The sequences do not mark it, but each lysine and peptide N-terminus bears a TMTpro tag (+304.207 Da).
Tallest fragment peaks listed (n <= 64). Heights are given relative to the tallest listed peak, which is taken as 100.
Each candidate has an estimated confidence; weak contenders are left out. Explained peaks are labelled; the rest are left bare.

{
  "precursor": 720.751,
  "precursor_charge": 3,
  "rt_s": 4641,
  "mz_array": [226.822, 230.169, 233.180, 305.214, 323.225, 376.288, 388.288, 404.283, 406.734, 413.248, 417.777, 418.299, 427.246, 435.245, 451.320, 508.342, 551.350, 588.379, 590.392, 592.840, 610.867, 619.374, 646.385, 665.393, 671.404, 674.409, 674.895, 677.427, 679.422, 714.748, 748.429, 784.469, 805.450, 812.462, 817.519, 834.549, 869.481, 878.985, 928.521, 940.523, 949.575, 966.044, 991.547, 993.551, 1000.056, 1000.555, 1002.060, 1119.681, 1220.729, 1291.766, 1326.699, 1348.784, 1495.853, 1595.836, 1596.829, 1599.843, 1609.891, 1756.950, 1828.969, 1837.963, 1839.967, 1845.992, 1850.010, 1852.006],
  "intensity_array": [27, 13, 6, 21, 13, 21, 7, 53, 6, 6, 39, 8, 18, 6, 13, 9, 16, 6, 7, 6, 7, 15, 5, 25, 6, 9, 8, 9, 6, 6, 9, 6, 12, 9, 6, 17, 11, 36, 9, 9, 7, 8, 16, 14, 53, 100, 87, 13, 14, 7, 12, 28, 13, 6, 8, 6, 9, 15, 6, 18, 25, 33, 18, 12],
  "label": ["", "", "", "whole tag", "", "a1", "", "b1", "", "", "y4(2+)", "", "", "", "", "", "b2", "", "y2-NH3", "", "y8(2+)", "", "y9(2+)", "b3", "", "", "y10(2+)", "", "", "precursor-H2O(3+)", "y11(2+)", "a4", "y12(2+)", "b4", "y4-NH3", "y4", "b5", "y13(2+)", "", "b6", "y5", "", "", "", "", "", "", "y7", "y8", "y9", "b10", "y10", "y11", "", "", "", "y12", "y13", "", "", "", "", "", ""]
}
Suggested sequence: VFNFGATGIDNIKR
Est. probability: 0.99
Mods: only the fixed ones
Chemical formula: C86[13C]14H160N22[15N]4O26
Bonds covered: 9 of 13
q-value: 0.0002
Organism: Bdellovibrio bacteriovorus

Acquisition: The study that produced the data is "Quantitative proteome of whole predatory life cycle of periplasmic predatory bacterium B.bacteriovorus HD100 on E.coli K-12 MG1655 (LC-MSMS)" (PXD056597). Sample organism: Bdellovibrio bacteriovorus HD100. Recorded for this sample: strain: HD100 and K-12 MG1655; material: cell pellet; genotype: wild type; medium: Ca/HEPES buffer. The protease used was trypsin. The peptides were measured on Orbitrap Fusion Lumos.